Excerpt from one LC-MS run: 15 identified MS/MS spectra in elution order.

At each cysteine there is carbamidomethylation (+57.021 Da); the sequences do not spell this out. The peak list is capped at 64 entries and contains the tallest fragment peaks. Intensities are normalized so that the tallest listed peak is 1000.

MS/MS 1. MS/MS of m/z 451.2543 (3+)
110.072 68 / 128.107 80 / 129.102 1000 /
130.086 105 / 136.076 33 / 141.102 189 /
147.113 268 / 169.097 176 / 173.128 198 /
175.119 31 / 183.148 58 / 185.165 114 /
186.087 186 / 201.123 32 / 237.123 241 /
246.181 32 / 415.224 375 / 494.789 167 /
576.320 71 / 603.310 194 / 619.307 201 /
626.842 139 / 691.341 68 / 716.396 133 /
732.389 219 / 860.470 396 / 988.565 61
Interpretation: VTYKSEGVEIVK
Estimated confidence: 99%
Theoretical neutral mass: 1350.7395 Da
Precursor error: +1.2 ppm
Order not fixed by the main ion series: S5-I10
Annotated peaks: 129.102 y(1)-H2O, 130.086 y(1)-NH3, 136.076 immonium Y, 147.113 y(1), 173.128 a(2), 201.123 b(2), 246.181 y(2), 494.789 y(9)++, 576.320 y(10)++, 626.842 y(11)++, 860.470 y(8), 988.565 y(9)

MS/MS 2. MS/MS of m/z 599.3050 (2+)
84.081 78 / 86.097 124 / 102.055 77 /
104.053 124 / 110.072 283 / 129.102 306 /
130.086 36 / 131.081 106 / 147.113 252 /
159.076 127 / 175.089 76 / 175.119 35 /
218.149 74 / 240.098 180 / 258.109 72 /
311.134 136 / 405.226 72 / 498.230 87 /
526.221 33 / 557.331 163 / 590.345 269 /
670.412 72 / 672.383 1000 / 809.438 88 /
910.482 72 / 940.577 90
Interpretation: SAETHPLTWR
Estimated confidence: 99%
Theoretical neutral mass: 1196.5938 Da
Precursor error: +1.4 ppm
Order not fixed by the main ion series: S1-A2, P6-W9
Annotated peaks: 86.097 immonium L/I, 102.055 immonium E, 110.072 immonium H, 131.081 a(2), 159.076 b(2), 175.119 y(1), 405.226 y(6)++, 498.230 a(5), 526.221 b(5), 672.383 y(5), 809.438 y(6), 910.482 y(7)

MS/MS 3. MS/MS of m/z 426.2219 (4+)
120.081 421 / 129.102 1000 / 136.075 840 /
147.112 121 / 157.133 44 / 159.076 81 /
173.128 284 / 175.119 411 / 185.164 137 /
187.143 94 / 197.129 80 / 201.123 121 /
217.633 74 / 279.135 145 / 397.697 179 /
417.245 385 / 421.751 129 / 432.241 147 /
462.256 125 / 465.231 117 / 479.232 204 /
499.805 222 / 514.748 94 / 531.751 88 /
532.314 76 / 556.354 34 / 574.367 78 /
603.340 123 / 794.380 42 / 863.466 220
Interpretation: HRLSNEGYAASVLER
Estimated confidence: 90%
Theoretical neutral mass: 1700.8594 Da
Precursor error: -0.5 ppm
Order not fixed by the main ion series: H1-G7, S11-V12, L13-E14
Annotated peaks: 136.075 immonium Y, 175.119 y(1), 397.697 b(7)++, 417.245 y(3), 479.232 b(8)++, 514.748 b(9)++, 603.340 y(5), 794.380 b(7)

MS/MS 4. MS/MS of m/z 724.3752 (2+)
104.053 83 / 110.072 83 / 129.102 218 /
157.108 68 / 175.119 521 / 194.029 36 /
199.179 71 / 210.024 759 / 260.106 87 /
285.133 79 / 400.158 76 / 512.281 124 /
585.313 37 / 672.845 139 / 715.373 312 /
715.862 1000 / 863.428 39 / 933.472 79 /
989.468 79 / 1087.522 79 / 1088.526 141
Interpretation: RLWESQGMVVSR
Estimated confidence: 90%
Theoretical neutral mass: 1446.7402 Da
Precursor error: -3.0 ppm
Order not fixed by the main ion series: R1-E4, S5-V9, V10-S11
Annotated peaks: 104.053 immonium M, 157.108 y(1)-H2O, 175.119 y(1), 585.313 b(4), 715.373 p-H2O++, 715.862 p-NH3++, 863.428 y(8), 1087.522 b(9)

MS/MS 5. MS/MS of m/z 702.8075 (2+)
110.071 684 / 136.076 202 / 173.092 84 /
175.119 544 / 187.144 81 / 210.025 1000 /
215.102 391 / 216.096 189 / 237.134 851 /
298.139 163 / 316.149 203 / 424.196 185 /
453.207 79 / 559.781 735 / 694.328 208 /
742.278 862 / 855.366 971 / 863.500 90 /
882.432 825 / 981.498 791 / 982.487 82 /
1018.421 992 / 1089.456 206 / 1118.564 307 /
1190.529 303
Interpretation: VDTAYLCEYRD
Estimated confidence: 99%
Theoretical neutral mass: 1403.6027 Da
Precursor error: -1.6 ppm
Order not fixed by the main ion series: V1-D2, C7-E8, Y9-D11
Annotated peaks: 136.076 immonium Y, 215.102 b(2), 298.139 b(3)-H2O, 316.149 b(3), 453.207 y(3), 742.278 y(5), 855.366 y(6), 1018.421 y(7), 1089.456 y(8), 1190.529 y(9)

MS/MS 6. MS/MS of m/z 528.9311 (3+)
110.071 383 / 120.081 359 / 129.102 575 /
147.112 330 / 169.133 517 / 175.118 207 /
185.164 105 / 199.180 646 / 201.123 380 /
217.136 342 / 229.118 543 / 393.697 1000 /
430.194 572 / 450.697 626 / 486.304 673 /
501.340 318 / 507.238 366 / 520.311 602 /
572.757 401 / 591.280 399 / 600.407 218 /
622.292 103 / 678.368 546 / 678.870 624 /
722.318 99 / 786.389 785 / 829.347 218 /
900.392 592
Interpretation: LDIVMIAGNHDSGSR
Estimated confidence: 99%
Theoretical neutral mass: 1583.7726 Da
Precursor error: -0.7 ppm
Order not fixed by the main ion series: L1-D2, G8-S14
Annotated peaks: 110.071 immonium H, 175.118 y(1), 201.123 a(2), 229.118 b(2), 450.697 y(9)++, 507.238 y(10)++, 572.757 y(11)++, 622.292 y(12)++, 829.347 y(8), 900.392 y(9)

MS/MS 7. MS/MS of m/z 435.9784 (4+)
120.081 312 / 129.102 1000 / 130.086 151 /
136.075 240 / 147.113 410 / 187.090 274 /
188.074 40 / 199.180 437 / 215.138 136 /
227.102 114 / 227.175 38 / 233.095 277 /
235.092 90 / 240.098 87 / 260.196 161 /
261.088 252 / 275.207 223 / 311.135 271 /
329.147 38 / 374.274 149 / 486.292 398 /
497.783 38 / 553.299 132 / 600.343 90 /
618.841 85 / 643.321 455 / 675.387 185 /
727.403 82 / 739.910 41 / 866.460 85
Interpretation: MMELIEKDYDVVKK
Estimated confidence: 99%
Theoretical neutral mass: 1739.8838 Da
Precursor error: +0.4 ppm
Order not fixed by the main ion series: I5-E6, D8-V11
Annotated peaks: 129.102 y(1)-H2O, 130.086 y(1)-NH3, 136.075 immonium Y, 147.113 y(1), 235.092 a(2), 275.207 y(2), 374.274 y(3), 497.783 y(8)++, 553.299 y(9)-H2O++, 618.841 y(10)++, 675.387 y(11)++, 739.910 y(12)++, 866.460 y(7)

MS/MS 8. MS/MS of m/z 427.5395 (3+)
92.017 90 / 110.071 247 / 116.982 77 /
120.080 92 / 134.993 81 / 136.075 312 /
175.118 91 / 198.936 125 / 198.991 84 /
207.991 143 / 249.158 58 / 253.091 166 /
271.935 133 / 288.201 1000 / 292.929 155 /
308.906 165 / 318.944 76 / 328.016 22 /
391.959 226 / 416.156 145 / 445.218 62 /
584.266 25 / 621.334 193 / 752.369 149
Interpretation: LYDHMFADIR
Estimated confidence: 99%
Theoretical neutral mass: 1279.6019 Da
Precursor error: -4.1 ppm
Order not fixed by the main ion series: Y2-D3, F6-D8
Annotated peaks: 110.071 immonium H, 120.080 immonium F, 136.075 immonium Y, 175.118 y(1), 249.158 a(2), 253.091 internal DH, 288.201 y(2), 416.156 internal YDH, 445.218 y(7)++, 584.266 y(9)++, 621.334 y(5), 752.369 y(6)

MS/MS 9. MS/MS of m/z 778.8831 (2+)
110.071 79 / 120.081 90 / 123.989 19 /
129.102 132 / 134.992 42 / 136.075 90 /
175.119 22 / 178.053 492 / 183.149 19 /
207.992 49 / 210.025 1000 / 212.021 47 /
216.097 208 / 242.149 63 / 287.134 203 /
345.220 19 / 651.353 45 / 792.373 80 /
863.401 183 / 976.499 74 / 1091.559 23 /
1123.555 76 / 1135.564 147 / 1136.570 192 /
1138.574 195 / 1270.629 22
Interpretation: SQAFFIAGTDTDVGK
Estimated confidence: 90%
Theoretical neutral mass: 1555.7518 Da
Precursor error: -0.1 ppm
Order not fixed by the main ion series: S1-Q2, G8-K15
Annotated peaks: 120.081 immonium F, 129.102 y(1)-H2O, 216.097 b(2), 242.149 internal IAG, 287.134 b(3), 792.373 y(8), 863.401 y(9), 976.499 y(10), 1123.555 y(11), 1270.629 y(12)

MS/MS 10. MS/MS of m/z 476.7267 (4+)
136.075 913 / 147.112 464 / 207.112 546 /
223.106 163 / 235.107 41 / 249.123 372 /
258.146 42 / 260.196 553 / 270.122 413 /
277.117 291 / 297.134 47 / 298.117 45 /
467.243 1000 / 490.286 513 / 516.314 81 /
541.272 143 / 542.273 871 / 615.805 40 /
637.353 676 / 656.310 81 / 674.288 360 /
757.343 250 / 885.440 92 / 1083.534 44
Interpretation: YSFEFFPTKTDAGHEK
Estimated confidence: 99%
Theoretical neutral mass: 1902.8788 Da
Precursor error: -0.6 ppm
Order not fixed by the main ion series: Y1-F5, P7-T8, A12-G13, H14-E15
Annotated peaks: 136.075 immonium Y, 147.112 y(1), 207.112 y(3)++, 223.106 a(2), 235.107 internal SF, 249.123 internal FE-CO, 258.146 y(2)-H2O, 277.117 internal FE, 541.272 y(5), 542.273 y(10)++, 615.805 y(11)++, 656.310 y(6), 674.288 b(5), 757.343 y(7), 885.440 y(8), 1083.534 y(10)

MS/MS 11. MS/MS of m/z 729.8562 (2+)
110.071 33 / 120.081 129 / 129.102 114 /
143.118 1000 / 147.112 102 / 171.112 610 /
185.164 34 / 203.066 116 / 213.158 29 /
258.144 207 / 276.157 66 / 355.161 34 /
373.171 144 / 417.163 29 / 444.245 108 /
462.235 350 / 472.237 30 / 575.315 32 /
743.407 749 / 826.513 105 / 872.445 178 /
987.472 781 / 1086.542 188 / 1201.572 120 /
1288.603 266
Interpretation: GLSDVDEPALWEK
Estimated confidence: 99%
Theoretical neutral mass: 1457.7038 Da
Precursor error: -4.1 ppm
Order not fixed by the main ion series: G1-L2, P8-A9
Annotated peaks: 129.102 y(1)-H2O, 143.118 a(2), 147.112 y(1), 171.112 b(2), 203.066 internal SD, 258.144 b(3), 276.157 y(2), 355.161 b(4)-H2O, 373.171 b(4), 417.163 internal SDVD, 444.245 a(5), 462.235 y(3), 472.237 b(5), 575.315 y(4), 743.407 y(6), 872.445 y(7), 987.472 y(8), 1086.542 y(9), 1201.572 y(10), 1288.603 y(11)

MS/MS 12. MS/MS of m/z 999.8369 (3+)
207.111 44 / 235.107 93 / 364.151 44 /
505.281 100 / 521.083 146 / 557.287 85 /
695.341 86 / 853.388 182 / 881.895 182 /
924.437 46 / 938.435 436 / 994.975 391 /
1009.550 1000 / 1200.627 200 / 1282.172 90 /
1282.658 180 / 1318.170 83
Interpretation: YAEAYGANGHRVESAEGLLPLLEHCIK
Estimated confidence: 90%
Theoretical neutral mass: 2996.4814 Da
Precursor error: +2.5 ppm
Order not fixed by the main ion series: Y1-A2, G6-E16, P20-E23, H24-K27
Annotated peaks: 207.111 a(2), 235.107 b(2), 364.151 b(3), 505.281 y(8)++, 557.287 y(4), 853.388 b(16)++, 881.895 b(17)++, 938.435 b(18)++, 994.975 b(19)++, 1009.550 y(8), 1200.627 y(22)++, 1282.172 y(23)++

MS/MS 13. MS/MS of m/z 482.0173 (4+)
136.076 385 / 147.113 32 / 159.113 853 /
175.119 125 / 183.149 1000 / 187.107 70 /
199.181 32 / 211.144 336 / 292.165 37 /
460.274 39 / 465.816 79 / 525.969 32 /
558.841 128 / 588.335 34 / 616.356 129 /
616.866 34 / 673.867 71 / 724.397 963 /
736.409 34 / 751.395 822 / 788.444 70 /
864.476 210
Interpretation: SVYKTDDADRLILLFR
Estimated confidence: 99%
Theoretical neutral mass: 1924.0418 Da
Precursor error: -0.9 ppm
Order not fixed by the main ion series: S1-V2, A8-D9, R10-F15
Annotated peaks: 136.076 immonium Y, 159.113 a(2), 175.119 y(1), 187.107 b(2), 292.165 internal YK, 465.816 y(7)++, 525.969 y(13)+++, 558.841 y(9)++, 616.356 y(10)++, 673.867 y(11)++, 724.397 y(12)++, 788.444 y(13)++

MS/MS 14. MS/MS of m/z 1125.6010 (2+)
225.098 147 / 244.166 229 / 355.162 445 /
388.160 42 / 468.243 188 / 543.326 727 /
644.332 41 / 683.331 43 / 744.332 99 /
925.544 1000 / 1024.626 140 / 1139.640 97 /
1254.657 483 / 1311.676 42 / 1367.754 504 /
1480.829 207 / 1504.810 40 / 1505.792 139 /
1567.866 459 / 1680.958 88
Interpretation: SQPEQLSLLDDVPATLPALSR
Estimated confidence: 90%
Theoretical neutral mass: 2249.1903 Da
Precursor error: -1.3 ppm
Order not fixed by the main ion series: S1-Q5, P13-L16, P17-R21
Annotated peaks: 355.162 internal QPE, 468.243 internal PEQL, 543.326 y(5), 683.331 b(6), 925.544 y(9), 1024.626 y(10), 1139.640 y(11), 1254.657 y(12), 1367.754 y(13), 1480.829 y(14), 1567.866 y(15), 1680.958 y(16)

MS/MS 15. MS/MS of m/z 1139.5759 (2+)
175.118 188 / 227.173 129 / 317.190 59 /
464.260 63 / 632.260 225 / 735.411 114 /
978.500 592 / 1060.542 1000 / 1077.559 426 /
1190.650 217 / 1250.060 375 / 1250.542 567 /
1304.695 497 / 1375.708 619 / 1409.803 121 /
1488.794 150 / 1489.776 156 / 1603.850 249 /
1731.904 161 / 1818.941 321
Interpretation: GTPGFSGADLANLVNEASLFAAR
Estimated confidence: 99%
Theoretical neutral mass: 2277.1390 Da
Precursor error: -0.8 ppm
Order not fixed by the main ion series: G1-T2, P3-F5, G7-A8, N15-E16, A17-L19
Annotated peaks: 175.118 y(1), 317.190 y(3), 464.260 y(4), 735.411 y(7), 978.500 y(9), 1060.542 y(21)++, 1077.559 y(10), 1190.650 y(11), 1304.695 y(12), 1375.708 y(13), 1488.794 y(14), 1603.850 y(15), 1731.904 y(17), 1818.941 y(18)

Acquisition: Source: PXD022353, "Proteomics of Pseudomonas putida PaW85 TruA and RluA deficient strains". organism=Pseudomonas putida KT2440. Conditions of this sample: strain: PaW85 (KT2440 isogenic); material: whole cells; genotype: wild type; medium: M9 glucose + casamino acids; time: mid-log phase. Enzymatic digestion was performed using trypsin. Instrument | LTQ Orbitrap XL.